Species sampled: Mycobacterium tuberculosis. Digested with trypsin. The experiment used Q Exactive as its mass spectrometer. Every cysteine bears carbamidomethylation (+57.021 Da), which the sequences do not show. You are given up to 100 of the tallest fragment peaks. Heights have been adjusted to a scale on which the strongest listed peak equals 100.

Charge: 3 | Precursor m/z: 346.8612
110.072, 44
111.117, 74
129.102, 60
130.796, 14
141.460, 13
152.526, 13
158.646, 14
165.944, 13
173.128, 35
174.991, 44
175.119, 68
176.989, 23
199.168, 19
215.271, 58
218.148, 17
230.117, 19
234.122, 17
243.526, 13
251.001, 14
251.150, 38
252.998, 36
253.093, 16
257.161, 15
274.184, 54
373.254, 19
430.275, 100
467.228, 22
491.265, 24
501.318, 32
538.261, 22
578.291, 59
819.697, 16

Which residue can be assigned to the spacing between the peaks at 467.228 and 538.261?
Difference 71.033, in line with alanine (A) (residue mass 71.037).

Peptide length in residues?
10 residues in total.

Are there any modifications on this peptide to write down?
No.

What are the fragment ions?
430.275 y4, 175.119 y1, 274.184 y2, 110.072 imm H, 251.150 b2, 501.318 y5, 467.228 b4, 538.261 b5, 373.254 y3, 253.093 int HD, 257.161 y2-NH3

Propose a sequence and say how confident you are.
LHDTAAGVVR - 99%

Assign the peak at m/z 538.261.
Peak at m/z 538.261, assigned b5: the first 5 residues (LHDTA), charge 1+.

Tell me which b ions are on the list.
b2, b4 and b5.

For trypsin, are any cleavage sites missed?
Missed sites: 0.